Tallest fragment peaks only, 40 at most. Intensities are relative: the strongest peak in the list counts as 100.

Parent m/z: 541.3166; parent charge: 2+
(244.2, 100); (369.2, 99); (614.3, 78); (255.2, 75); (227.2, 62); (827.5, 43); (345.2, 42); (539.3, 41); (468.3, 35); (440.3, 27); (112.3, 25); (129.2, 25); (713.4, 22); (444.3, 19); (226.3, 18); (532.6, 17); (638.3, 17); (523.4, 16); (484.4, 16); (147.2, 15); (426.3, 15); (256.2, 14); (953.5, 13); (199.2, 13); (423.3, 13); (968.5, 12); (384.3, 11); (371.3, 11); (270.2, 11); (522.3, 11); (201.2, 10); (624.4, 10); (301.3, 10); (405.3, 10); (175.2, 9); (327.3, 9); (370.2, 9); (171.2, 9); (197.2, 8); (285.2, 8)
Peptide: no peptide assigned
Observed mass: 1080.619 Da

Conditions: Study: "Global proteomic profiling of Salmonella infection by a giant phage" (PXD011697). Material from Salmonella phage SPN3US was analysed. Recorded for this sample: material: cells; medium: M9CA medium with glucose. Digested with trypsin. Acquired on Orbitrap Fusion Lumos. Fragment tolerance: 0.5 m/z.